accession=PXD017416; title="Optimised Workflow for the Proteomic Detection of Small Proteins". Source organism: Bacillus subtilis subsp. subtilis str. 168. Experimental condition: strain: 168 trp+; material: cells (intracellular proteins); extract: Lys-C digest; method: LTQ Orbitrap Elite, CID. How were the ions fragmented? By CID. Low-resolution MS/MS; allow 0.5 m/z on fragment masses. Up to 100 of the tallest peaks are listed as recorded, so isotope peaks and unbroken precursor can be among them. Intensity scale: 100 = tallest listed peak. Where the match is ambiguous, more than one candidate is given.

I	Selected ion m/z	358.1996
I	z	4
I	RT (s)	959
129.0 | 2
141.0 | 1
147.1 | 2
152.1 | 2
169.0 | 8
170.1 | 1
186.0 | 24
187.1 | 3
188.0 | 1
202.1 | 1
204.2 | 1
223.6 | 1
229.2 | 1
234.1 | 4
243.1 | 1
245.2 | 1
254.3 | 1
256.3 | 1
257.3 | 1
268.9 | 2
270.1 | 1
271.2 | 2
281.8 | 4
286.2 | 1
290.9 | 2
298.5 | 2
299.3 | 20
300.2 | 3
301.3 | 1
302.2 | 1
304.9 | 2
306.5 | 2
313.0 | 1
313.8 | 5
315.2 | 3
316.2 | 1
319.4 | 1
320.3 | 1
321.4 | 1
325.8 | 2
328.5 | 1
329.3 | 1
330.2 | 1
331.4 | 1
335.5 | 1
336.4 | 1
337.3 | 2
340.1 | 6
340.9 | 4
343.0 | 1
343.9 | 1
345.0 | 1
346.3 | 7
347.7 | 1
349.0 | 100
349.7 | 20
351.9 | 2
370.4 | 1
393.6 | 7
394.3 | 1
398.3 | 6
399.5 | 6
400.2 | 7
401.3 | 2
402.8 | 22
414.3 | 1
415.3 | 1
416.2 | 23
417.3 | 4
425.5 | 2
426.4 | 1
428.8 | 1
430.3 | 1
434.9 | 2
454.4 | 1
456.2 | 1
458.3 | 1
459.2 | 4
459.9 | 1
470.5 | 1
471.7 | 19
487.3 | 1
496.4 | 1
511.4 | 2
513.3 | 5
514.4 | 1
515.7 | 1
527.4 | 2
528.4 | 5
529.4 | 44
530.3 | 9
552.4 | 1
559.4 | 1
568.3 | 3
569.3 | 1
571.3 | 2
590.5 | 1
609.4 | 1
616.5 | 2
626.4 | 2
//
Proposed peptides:
1) QRDLLIEGRDSK: 0.99
Monoisotopic mass: 1428.7685 Da; Intensity explained: 33%; Source protein: Glutamate synthase [NADPH] small chain (gltB, O34399); Residues: 250-261; Organism: Bacillus subtilis
Marked peaks:
  349.0 y3
  402.8 y7++
  346.3 y6++
  400.2 b3
  513.3 b4
  234.1 y2
  401.3 b3 iso1
  147.1 y1
  626.4 b5
  514.4 b4 iso1